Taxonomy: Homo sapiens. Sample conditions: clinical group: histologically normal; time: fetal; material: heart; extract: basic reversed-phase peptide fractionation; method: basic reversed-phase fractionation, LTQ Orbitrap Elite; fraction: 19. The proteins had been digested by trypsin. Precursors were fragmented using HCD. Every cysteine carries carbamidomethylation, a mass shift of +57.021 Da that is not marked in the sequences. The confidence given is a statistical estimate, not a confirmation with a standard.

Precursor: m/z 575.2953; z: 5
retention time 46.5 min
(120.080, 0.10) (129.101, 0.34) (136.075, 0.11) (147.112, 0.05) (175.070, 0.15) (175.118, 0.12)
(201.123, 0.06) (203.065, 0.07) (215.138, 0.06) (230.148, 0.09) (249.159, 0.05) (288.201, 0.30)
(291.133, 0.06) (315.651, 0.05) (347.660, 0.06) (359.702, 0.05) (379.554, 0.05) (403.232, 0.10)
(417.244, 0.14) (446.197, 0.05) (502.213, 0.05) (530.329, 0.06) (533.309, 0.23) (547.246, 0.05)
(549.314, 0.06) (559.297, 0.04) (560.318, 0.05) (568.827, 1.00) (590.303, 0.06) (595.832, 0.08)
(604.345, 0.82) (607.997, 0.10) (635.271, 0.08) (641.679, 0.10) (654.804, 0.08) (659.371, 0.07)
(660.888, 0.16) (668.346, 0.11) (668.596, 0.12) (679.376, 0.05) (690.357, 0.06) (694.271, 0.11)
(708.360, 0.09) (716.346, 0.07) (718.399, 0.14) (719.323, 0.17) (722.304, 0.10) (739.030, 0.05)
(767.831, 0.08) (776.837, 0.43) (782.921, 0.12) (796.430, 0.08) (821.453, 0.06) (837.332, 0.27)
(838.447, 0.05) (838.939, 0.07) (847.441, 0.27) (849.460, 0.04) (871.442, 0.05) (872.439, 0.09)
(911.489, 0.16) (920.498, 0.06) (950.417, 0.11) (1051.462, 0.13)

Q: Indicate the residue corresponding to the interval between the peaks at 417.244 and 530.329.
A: With a residue mass of 113.084, leucine or isoleucine (L/I) matches the gap of 113.085.

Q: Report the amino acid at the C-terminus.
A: Arginine, R.

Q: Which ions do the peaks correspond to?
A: y1+ 175.12 | y2+ 288.20 | y3+ 417.24 | y4+ 530.33 | y5+ 659.37 | y6+ 796.43 | y8++ 533.31 | y9++ 568.83 | y9+++ 379.55 | y10++ 604.35 | y10+++ 403.23 | y11++ 660.89 | y12++ 718.40 | y13++ 782.92 | y14++ 847.44 | y15++ 911.49 | y15+++ 608.00 | y16+++ 641.68 | y17+++ 679.38 | b2+ 203.07 | b4+ 446.20 | b6+ 722.30 | b7+ 837.33 | b8+ 950.42 | b9+ 1051.46 | b11++ 654.80 | b12++ 719.32 | b13++ 776.84 | y9-NH3++ 560.32 | y10-NH3++ 595.83 | b13-H2O++ 767.83 | a2+ 175.07 | internal-LT 215.14 | internal-TK 230.15 | internal-KEED 502.21 | imm F 120.08

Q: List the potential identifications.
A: DSSREFDLTKEEDLAALRHEIELR
Assignment confidence: high
Other candidates: none found

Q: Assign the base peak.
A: The identity of the m/z 568.827 peak is y9++: the last 9 residues (ALRHEIELR), charge 2+.

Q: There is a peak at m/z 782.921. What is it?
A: The m/z 782.921 peak is y13++, meaning the last 13 residues (EDLAALRHEIELR), charge 2+.